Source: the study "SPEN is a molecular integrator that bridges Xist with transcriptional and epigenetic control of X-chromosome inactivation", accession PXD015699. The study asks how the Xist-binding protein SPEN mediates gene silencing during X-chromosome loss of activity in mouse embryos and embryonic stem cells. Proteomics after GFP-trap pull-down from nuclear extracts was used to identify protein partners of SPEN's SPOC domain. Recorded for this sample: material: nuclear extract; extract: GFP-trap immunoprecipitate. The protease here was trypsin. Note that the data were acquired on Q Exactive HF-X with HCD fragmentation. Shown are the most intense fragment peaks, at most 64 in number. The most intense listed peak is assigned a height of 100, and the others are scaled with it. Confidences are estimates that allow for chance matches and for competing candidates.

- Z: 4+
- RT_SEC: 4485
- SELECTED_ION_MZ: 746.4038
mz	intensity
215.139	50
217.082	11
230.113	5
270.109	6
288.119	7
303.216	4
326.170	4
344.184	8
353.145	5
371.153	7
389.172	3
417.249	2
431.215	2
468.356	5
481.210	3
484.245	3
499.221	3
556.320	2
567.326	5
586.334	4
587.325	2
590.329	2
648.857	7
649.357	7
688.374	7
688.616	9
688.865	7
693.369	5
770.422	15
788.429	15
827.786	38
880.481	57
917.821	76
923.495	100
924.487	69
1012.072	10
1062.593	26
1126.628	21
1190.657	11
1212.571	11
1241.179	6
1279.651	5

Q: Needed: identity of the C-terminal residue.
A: It is arginine (R).

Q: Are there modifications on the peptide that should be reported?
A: No, nothing to report.

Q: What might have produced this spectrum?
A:
1) TIESATQQTDKLKELYGQVLYRLER | firm, 99%

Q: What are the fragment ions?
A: 417.249 is y3 | 567.326 is y9 2+ | 648.857 is y10 2+ | 556.320 is y13 3+ | 1012.072 is y16 2+ | 1062.593 is y17 2+ | 1126.628 is y18 2+ | 1190.657 is y19 2+ | 1241.179 is y20 2+ | 827.786 is y20 3+ | 880.481 is y22 3+ | 923.495 is y23 3+ | 215.139 is b2 | 344.184 is b3 | 431.215 is b4 | 326.170 is b3-H2O | 484.245 is b5-H2O | 217.082 is internal ES | 230.113 is internal TQ | 270.109 is internal ESA-H2O | 288.119 is internal ESA | 649.357 is y10 2+ isotope